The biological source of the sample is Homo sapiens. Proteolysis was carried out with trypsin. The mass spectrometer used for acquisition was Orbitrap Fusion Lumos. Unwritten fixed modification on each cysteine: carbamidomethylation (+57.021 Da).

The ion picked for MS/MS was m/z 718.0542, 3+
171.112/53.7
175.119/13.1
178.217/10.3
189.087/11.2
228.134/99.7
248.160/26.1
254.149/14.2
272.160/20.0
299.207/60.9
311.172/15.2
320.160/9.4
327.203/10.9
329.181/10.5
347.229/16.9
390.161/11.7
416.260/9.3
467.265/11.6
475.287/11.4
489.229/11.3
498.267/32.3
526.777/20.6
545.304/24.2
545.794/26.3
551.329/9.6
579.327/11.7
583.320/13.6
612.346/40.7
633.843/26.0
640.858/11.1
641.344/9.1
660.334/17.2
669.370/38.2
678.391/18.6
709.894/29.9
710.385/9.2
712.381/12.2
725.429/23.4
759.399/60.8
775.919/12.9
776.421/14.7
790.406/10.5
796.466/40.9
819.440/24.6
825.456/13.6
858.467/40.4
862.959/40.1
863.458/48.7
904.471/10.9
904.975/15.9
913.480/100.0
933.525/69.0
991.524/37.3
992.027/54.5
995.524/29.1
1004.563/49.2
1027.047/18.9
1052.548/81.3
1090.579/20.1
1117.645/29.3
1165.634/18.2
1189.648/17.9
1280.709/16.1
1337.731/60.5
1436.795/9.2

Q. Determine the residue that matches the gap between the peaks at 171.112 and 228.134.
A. The gap equals 57.022 and corresponds to glycine (G), which has a residue mass of 57.021.

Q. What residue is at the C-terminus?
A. Lysine [K].

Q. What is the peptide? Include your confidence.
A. {"VAGVTSSNVGYLAHAIHQVTK": "99%"}

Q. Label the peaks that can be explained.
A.
- 248.160: y2
- 347.229: y3
- 475.287: y4
- 612.346: y5
- 725.429: y6
- 796.466: y7
- 933.525: y8
- 467.265: y8(2+)
- 1004.563: y9
- 1117.645: y10
- 1280.709: y11
- 640.858: y11(2+)
- 1337.731: y12
- 669.370: y12(2+)
- 1436.795: y13
- 775.919: y14(2+)
- 819.440: y15(2+)
- 862.959: y16(2+)
- 913.480: y17(2+)
- 991.524: y19(2+)
- 1027.047: y20(2+)
- 171.112: b2
- 228.134: b3
- 327.203: b4
- 709.894: y13-18(2+)
- 710.385: y13-17(2+)
- 904.471: y17-18(2+)
- 904.975: y17-17(2+)
- 299.207: a4
- 712.381: p-17(3+)
- 189.087: internal TS
- 311.172: internal QVT-18
- 320.160: internal VGY
- 329.181: internal QVT
- 390.161: internal TSSN
- 776.421: y14(2+) M+1
- 863.458: y16(2+) M+1
- 992.027: y19(2+) M+1

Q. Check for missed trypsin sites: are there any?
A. Count: 0.

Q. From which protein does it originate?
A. Aspartate aminotransferase, mitochondrial (GOT2, P00505), residues 410 to 430.

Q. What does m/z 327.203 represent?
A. The peak at m/z 327.203 is b4: the first 4 residues (VAGV), charge 1+.